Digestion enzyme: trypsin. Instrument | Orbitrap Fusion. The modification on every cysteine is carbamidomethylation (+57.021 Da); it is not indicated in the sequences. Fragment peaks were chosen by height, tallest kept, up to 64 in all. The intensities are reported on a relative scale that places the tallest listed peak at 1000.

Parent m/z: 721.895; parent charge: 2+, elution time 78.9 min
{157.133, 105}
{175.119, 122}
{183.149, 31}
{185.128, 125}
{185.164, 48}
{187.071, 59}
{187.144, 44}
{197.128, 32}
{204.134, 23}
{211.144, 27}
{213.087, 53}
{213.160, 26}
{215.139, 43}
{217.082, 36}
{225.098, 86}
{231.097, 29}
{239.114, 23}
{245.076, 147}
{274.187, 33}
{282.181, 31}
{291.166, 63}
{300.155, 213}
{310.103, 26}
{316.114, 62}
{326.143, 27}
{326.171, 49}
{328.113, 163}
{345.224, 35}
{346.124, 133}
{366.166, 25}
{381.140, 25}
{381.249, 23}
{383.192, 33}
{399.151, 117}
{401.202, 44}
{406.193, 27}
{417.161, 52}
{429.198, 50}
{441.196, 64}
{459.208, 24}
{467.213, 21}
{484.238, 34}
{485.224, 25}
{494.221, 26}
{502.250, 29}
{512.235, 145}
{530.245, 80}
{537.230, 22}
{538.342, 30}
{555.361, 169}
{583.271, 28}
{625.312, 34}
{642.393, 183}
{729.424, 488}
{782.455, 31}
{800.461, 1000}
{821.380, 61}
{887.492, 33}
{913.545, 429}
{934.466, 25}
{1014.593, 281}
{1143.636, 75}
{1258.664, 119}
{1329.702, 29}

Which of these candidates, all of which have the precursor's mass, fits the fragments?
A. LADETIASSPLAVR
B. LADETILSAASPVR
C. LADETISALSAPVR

The answer is A. b and y ions that find a matching peak: 16 for A, 12 for B and 13 for C.

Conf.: secure
Labelled peaks:
mz,ion
157.13,a_2
175.12,y_1
183.15,PL-CO internal
185.13,b_2
187.07,AD internal
187.14,TI-CO internal
197.13,TI-H2O internal
211.14,PL internal
213.09,ET-H2O internal
215.14,TI internal
217.08,DE-CO internal
231.10,ET internal
245.08,DE internal
274.19,y_2
282.18,PLA internal
300.16,b_3
316.11,ADE internal
328.11,DET-H2O internal
345.22,y_3
346.12,DET internal
381.25,PLAV internal
401.20,a_4
417.16,ADET internal
429.20,b_4
459.21,DETI internal
502.25,a_5
512.24,b_5-H2O
530.25,b_5
555.36,y_5
642.39,y_6
729.42,y_7
782.46,y_8-H2O
800.46,y_8
913.55,y_9
1014.59,y_10
1143.64,y_11
1258.66,y_12
1329.70,y_13
Probable co-eluting peptide: IVSHTPIEVDHLGQVMDSGK (3+, m/z 721.37): y_2 204.13, b_2 213.16, y_3 291.17, y_4 406.19, y_5 537.23, y_8 821.38, y_9 934.47